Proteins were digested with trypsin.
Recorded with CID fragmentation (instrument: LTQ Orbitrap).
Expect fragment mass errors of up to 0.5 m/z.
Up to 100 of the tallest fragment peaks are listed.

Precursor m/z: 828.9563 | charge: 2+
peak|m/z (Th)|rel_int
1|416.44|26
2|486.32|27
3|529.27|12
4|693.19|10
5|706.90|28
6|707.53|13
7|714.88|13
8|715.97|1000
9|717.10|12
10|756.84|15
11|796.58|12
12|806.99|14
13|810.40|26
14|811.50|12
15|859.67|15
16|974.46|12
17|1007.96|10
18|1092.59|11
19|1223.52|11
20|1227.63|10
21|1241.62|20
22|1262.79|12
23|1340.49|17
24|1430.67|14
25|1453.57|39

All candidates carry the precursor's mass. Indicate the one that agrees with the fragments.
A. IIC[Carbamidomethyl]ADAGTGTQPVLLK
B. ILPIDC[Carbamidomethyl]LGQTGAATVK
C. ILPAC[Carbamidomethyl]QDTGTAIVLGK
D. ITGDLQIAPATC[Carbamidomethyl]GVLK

C: ILPAC[Carbamidomethyl]QDTGTAIVLGK.

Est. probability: 99%
Explained peaks: 416.44 y4+, 529.27 y5+, 715.97 y14++, 1241.62 b12+, 1453.57 b14+, 706.90 y14-H2O++